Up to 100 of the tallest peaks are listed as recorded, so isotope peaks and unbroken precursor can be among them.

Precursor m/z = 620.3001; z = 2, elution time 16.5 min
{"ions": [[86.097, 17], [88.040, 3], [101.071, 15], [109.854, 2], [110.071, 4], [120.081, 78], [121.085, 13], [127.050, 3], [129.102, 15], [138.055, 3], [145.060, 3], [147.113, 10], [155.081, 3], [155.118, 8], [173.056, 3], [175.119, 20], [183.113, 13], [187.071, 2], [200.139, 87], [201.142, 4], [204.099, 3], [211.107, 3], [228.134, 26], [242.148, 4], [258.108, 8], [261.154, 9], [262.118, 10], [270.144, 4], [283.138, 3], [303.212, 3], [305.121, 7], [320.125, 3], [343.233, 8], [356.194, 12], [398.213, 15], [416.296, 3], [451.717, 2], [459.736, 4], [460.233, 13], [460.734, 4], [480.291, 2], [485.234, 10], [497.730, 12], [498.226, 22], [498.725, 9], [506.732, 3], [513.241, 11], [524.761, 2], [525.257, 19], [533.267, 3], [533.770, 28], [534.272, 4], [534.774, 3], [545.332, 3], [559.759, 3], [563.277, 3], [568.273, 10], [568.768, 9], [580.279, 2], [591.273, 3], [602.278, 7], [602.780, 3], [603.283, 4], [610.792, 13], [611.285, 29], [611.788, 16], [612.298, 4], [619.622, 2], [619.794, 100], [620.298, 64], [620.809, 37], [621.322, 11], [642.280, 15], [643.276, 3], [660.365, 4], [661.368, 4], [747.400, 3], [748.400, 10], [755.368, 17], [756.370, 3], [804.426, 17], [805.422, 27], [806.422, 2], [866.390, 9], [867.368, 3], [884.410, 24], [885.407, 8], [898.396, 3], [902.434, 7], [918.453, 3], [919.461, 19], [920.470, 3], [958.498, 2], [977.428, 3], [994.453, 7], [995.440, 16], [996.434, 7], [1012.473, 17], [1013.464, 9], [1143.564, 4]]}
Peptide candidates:
- NLQEIEDHNK	secure, 99%
PTMs: none
Calculated monoisotopic mass: 1238.5891 Da
Share of listed intensity explained: 42%
Cleavages seen: 9 of 9
Protein's organism: Psylliodes chrysocephalus
Neutral mass: 1238.586 Da
Order taken from the database: none
Assignments: 86.097 L/I immonium; 88.040 D immonium; 101.071 Q immonium; 110.071 H immonium; 129.102 y1-H2O; 147.113 y1; 200.139 a2; 201.142 a2 M+1; 211.107 b2-NH3; 228.134 b2; 242.148 LQ internal; 258.108 QE internal; 261.154 y2; 356.194 b3; 398.213 y3; 485.234 b4; 497.730 y8-H2O++; 498.226 y8-NH3++; 498.725 y8-NH3++ M+1; 506.732 y8++; 513.241 y4; 563.277 y9++; 620.298 prec++; 642.280 y5; 755.368 y6; 756.370 y6 M+1; 866.390 y7-H2O; 884.410 y7; 885.407 y7 M+1; 994.453 y8-H2O; 995.440 y8-NH3; 1012.473 y8

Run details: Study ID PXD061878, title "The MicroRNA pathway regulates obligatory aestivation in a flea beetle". The biological material was derived from Psylliodes chrysocephalus. Recorded for this sample: material: whole body, adult females (pool of 4). Protease: trypsin. The fragmentation method was HCD, and the measurements were made on Q Exactive.